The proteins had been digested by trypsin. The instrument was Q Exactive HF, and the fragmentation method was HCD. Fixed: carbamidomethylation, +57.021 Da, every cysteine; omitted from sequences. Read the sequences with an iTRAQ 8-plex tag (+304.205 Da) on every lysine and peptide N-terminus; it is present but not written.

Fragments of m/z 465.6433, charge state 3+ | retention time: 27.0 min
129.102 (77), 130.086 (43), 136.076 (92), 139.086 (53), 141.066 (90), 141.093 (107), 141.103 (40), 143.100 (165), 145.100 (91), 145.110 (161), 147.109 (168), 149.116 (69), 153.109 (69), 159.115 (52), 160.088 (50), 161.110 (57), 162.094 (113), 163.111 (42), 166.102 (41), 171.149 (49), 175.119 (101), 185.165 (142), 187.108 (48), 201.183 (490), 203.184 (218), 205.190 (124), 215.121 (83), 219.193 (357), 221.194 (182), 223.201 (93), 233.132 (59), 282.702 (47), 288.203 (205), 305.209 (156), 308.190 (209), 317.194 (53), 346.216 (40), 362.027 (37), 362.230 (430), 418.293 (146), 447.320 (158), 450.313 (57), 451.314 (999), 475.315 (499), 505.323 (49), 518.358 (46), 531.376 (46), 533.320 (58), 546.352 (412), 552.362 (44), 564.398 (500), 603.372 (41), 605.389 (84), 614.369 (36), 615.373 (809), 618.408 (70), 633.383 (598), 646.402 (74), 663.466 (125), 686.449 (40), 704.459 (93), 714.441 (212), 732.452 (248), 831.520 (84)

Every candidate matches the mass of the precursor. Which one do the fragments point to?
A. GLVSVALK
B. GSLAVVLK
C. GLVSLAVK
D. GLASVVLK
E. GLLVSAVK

Option D.

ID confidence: 99%
Fragment ions: 451.314: y1 +K, 564.398: y2 +L, 282.702: y2^2+, 663.466: y3 +V, 362.230: b1 +G, 475.315: b2 +L, 546.352: b3 +A, 633.383: b4 +S, 732.452: b5 +V, 831.520: b6 +V, 615.373: b4-H2O, 714.441: b5-H2O, 447.320: a2, 518.358: a3, 605.389: a4, 704.459: a5, 187.108: internal-SV, 305.209: tag ion